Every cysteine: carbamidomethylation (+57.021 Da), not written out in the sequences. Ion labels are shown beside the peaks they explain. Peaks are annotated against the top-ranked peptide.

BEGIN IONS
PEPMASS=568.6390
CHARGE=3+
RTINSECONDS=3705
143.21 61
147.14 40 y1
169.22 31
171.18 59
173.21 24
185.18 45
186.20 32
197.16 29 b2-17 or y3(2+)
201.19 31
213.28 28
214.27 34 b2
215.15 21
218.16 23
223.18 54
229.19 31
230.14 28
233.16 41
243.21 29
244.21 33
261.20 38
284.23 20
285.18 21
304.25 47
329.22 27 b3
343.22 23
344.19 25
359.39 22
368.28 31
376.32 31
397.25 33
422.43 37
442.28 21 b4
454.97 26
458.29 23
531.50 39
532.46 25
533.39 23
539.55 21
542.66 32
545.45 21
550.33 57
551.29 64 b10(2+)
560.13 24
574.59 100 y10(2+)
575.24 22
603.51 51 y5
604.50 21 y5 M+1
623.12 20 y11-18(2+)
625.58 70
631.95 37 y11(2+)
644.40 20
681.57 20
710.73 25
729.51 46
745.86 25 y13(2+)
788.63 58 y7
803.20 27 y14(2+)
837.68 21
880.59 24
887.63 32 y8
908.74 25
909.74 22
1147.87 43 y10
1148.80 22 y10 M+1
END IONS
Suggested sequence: VNDLDPYVGKPLM(ox)VK
ID confidence: almost certain, 99%
Theoretical neutral mass: 1702.8964 Da
Precursor error: -0.7 ppm
Matched intensity: 31%
Cleavages seen: 9 of 14
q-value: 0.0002
Organism: Deinococcus radiodurans

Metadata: enzyme=trypsin. Precursors were fragmented using HCD. MS2 resolution: low (0.5 m/z tolerance).